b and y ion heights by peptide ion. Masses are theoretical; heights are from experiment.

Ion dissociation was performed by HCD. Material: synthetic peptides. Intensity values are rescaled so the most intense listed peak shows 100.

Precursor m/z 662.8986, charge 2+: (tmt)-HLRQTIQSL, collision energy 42
110.071 33 immonium H
132.102 48 y_1
219.134 41 y_2
347.193 12 y_3
367.229 100 b_1
382.740 27 b_4++
433.264 89 b_5++
480.313 52 b_2
489.806 40 b_6++
553.835 95 b_7++
597.351 17 b_8++
636.414 19 b_3
764.473 4 b_4
845.484 23 y_7
865.521 19 b_5
958.568 26 y_8
978.605 19 b_6
1106.663 9 b_7

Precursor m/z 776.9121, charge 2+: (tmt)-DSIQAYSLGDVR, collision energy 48
175.119 51 y_1
274.187 100 y_2
345.197 32 b_1
389.214 1 y_3
432.229 35 b_2
446.236 1 y_4
545.313 18 b_3
673.372 23 b_4
744.409 11 b_5
880.452 1 y_8
907.472 2 b_6
1208.627 2 y_11

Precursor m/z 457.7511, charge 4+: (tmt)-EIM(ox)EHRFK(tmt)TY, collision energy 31
182.081 16 y_1
283.129 9 y_2
347.850 3 b_6+++
359.213 69 b_1
360.877 19 y_6+++
403.891 3 y_7+++
443.221 3 b_5++
452.903 1 y_8+++
472.297 100 b_2
490.597 1 y_9+++
515.959 12 b_8+++
521.271 4 b_6++
540.811 99 y_6++
549.641 7 b_9+++
605.333 76 y_7++
619.332 8 b_3
640.387 5 y_3
678.850 8 y_8++
735.392 1 y_9++
748.375 5 b_4
787.455 7 y_4

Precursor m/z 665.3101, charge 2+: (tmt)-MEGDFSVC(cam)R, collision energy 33
175.119 37 y_1
335.150 5 y_2
361.211 18 b_1
434.218 4 y_3
490.253 17 b_2
521.250 5 y_4
547.275 5 b_3
662.302 98 b_4
668.318 100 y_5
783.345 1 y_6
809.370 16 b_5
840.367 26 y_7
896.402 45 b_6
969.409 25 y_8
995.471 27 b_7
1155.501 14 b_8

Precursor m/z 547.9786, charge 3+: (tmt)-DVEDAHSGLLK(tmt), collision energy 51
345.197 43 b_1
376.276 24 y_1
444.266 18 b_2
448.719 1 b_6++
489.360 12 y_2
573.308 23 b_3
602.444 3 y_3
659.465 5 y_4
688.335 100 b_4
746.497 5 y_5
759.372 16 b_5

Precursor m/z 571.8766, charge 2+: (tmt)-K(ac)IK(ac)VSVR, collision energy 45
175.119 100 y_1
274.187 10 y_2
361.219 12 y_3
400.276 80 b_1
435.287 2 b_5++
460.288 10 y_4
513.360 40 b_2
630.393 13 y_5
683.465 47 b_3
743.477 16 y_6
782.534 12 b_4
869.566 7 b_5

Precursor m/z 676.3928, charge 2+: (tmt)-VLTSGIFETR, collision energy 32
175.119 41 y_1
276.167 100 y_2
329.239 52 b_1
405.209 2 y_3
442.323 21 b_2
543.370 13 b_3
552.278 3 y_4
630.402 6 b_4
687.424 22 b_5
722.383 4 y_6
800.508 27 b_6
809.415 7 y_7
910.463 15 y_8
947.576 10 b_7
1023.547 23 y_9
1076.619 12 b_8
1177.667 6 b_9

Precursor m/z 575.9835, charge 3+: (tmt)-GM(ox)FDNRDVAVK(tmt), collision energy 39
287.192 7 b_1
376.276 34 y_1
434.227 3 b_2
458.793 2 y_6++
475.344 21 y_2
515.814 100 y_7++
541.250 2 b_7++
546.381 26 y_3
573.327 2 y_8++
581.295 1 b_3
645.450 10 y_4
646.862 5 y_9++
696.322 6 b_4
760.477 7 y_5

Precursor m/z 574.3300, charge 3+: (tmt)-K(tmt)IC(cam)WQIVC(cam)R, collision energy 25
175.119 68 y_1
294.218 26 b_1++
350.760 36 b_2++
430.775 50 b_3++
434.218 10 y_3
523.815 43 b_4++
547.302 32 y_4
587.844 86 b_5++
644.386 100 b_6++
675.361 21 y_5
693.920 91 b_7++
773.936 47 b_8++
861.440 38 y_6
1021.471 33 y_7
1134.555 15 y_8

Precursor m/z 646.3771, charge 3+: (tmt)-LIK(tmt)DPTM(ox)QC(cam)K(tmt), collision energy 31
343.254 3 b_1
376.276 3 y_1
407.302 1 b_3++
456.338 1 b_2
464.815 100 b_4++
505.254 1 y_6++
536.306 3 y_2
563.865 4 b_6++
637.383 1 b_7++
664.365 3 y_3
741.396 1 y_8++
797.938 3 y_9++
928.623 3 b_4
1009.501 20 y_6

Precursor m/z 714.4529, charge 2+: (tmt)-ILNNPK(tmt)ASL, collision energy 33
343.254 100 b_1
456.338 41 b_2
569.871 54 b_6++
570.381 67 b_3
605.390 68 b_7++
648.906 98 b_8++
684.424 60 b_4
744.482 72 y_5
858.525 30 y_6
972.568 39 y_7
1085.652 71 y_8